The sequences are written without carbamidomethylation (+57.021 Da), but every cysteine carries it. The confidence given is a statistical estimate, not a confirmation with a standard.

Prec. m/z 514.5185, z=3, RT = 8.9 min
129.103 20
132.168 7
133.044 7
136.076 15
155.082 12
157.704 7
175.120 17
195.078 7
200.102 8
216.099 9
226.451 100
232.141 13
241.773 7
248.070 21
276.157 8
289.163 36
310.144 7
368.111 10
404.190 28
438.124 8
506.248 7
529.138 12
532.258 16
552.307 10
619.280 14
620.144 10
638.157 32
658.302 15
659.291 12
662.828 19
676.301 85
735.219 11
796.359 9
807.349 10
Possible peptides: {"SCDCDPMGSQDGGR": "firm, 99%"}
Modified residues: only the fixed ones; Formula: C55H88N20O26S3; Calculated mass: 1540.5341 Da; Explained intensity: 48%; Cleavages seen: 9 of 13; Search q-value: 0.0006; Source protein: Laminin subunit beta-2 (LAMB2, P55268); Position in protein: 409-422; Neutral mass: 1540.534 Da; Order not shown by the fragments: S1-C2, D3-D5, S9-Q10
Fragment ions:
676.301	y7
289.163	y3
638.157	b5
404.190	y4
248.070	b2
175.120	y1
619.280	y6
232.141	y2
620.144	b5-H2O
807.349	y8
216.099	int(SQ)
310.144	y6^2
133.044	immonium C(cam)

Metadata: organism=Homo sapiens. The sample: material: decellularized placental extracellular matrix. The peptides come from proteins digested with trypsin. The instrument was Orbitrap Exploris 480.